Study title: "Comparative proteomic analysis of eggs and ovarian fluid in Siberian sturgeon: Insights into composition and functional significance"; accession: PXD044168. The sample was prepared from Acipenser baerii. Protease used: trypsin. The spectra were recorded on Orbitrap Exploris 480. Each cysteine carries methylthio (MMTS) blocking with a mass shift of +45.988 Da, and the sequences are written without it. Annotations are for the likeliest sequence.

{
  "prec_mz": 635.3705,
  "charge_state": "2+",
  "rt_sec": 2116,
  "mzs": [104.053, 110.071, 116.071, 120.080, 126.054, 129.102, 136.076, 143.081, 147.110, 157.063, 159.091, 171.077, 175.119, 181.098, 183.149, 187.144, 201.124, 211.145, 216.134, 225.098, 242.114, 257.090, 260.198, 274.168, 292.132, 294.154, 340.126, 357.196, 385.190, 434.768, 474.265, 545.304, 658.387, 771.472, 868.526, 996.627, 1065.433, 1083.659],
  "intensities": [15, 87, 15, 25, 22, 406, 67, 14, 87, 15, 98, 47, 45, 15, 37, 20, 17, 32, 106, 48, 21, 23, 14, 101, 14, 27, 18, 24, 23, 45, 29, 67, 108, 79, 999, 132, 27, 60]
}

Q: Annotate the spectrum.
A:
175.119 → y1 +R
474.265 → y4 +AEV
545.304 → y5 +A
658.387 → y6 +L
771.472 → y7 +L
868.526 → y8 +P
434.768 → y8++
996.627 → y9 +K
1083.659 → y10 +S
385.190 → b3-NH3
143.081 → internal AA
183.149 → internal PL-CO
211.145 → internal PL
216.134 → internal SK
159.091 → imm W

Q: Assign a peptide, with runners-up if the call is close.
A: WSKPLLAAEVR
Conf.: 99%
Other candidates: none found

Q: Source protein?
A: Vitellogenin (EOD39_12989, A0A662YPP2, Acipenser ruthenus), residues 776 to 786; number of other genes with the same peptide: 1.

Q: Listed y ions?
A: y1, y4, y5, y6, y7, y8, y9 and y10.

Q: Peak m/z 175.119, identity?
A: It is y1 at m/z 175.119: the last residue (R), charge 1+.

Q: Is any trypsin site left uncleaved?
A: None present.